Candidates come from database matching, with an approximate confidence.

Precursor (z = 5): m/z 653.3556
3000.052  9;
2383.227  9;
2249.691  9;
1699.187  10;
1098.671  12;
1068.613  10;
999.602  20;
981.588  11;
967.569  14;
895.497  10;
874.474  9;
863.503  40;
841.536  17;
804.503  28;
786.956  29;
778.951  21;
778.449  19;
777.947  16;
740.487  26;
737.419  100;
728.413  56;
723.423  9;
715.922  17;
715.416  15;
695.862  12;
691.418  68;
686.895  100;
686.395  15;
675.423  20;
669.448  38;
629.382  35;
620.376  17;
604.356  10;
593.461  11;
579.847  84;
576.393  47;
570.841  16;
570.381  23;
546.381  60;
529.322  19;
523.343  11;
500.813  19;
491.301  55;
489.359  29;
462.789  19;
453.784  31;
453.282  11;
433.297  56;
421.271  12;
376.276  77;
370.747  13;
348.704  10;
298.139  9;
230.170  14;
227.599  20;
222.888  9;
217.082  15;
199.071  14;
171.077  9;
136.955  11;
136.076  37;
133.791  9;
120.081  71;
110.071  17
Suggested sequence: (tmt)-K(tmt)VNAEGTVDTVFSEVC(cam)TYLDSLK(tmt)
Posterior probability: 99%
Elemental formula: C136[13C]12H239N30[15N]3O46S
Calculated monoisotopic mass: 3261.7411 Da
Precursor error: +0.1 ppm
Species: Mus musculus
Observed mass: 3261.742 Da
Residues whose order the peaks leave open: K1-E5, F12-C16
Explained peaks: {"376.276": "y1", "489.359": "y2", "576.393": "y3", "691.418": "y4", "804.503": "y5", "967.569": "y6", "1068.613": "y7", "500.813": "b5²⁺", "529.322": "b6²⁺", "579.847": "b7²⁺", "629.382": "b8²⁺", "686.895": "b9²⁺", "737.419": "b10²⁺", "786.956": "b11²⁺", "570.841": "b7-H2O²⁺", "620.376": "b8-H2O²⁺", "728.413": "b10-H2O²⁺", "777.947": "b11-H2O²⁺", "895.497": "b13-NH3²⁺", "199.071": "internal-DT-H2O", "217.082": "internal-DT", "120.081": "immonium F", "136.076": "immonium Y", "230.170": "whole tag", "778.449": "b11-H2O²⁺ M+1", "778.951": "b11-H2O²⁺ M+2"}

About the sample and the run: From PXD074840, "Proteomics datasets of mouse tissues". The sample was prepared from Mus musculus. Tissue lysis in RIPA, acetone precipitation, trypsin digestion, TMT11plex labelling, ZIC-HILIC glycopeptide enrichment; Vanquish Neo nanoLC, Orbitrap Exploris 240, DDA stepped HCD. Sample details: strain: C57BL/6N; sex: male and female mixed in TMT set. Protease used: trypsin. Fragmentation by HCD; spectra measured on Orbitrap Exploris 240.